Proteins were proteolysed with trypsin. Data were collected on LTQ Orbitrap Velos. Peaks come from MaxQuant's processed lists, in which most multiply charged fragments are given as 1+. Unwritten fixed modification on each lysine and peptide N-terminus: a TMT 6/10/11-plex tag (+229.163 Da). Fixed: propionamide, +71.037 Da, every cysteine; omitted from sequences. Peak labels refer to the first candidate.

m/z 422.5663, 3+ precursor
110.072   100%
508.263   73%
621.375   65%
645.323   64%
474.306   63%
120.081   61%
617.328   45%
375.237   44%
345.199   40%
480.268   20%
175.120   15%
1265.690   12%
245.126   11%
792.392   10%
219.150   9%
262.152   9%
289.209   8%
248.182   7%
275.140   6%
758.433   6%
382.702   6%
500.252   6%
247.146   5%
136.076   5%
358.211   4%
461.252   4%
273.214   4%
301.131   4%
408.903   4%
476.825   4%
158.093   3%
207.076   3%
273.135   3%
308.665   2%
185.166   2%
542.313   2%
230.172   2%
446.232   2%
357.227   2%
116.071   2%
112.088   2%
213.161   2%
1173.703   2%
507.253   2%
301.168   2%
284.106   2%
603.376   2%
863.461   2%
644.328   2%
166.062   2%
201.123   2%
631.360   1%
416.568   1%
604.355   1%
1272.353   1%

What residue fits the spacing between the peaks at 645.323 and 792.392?
The gap equals 147.069 and corresponds to phenylalanine (F), which has a residue mass of 147.068.

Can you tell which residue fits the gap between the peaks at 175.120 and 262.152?
The gap comes to 87.032. The residue that fits is serine (S), residue mass 87.032.

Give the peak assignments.
y1 at 175.120; y2 at 262.152; y3 at 375.237; y4 at 474.306; y5 at 621.375; y6 at 758.433; y7 2+ at 461.252; b1 at 345.199; b2 at 508.263; b3 at 645.323; b4 at 792.392; b5 2+ at 446.232; y1-NH3 at 158.093; y2-NH3 at 245.126; y3-H2O at 357.227; y3-NH3 at 358.211; a2 at 480.268; a3 at 617.328; precursor-H2O 3+ at 416.568; precursor at 1265.690; int. VI-CO at 185.166; int. IS at 201.123; int. VI at 213.161; int. FV-CO at 219.150; int. FV at 247.146; int. YH-CO at 273.135; int. YH at 301.131; imm(H) at 110.072; imm(R-NH3) at 112.088; imm(F) at 120.081; imm(Y) at 136.076; whole tag at 230.172

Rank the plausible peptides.
DYHFVISR
Confidence: firm

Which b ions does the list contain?
b1, b2, b3, b4 and b5.

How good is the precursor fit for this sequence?
Compared with the calculated m/z (422.5662), the error amounts to +0.3 ppm.

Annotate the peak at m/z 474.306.
The ion observed at m/z 474.306 is y4. It represents the last 4 residues (VISR), charge 1+.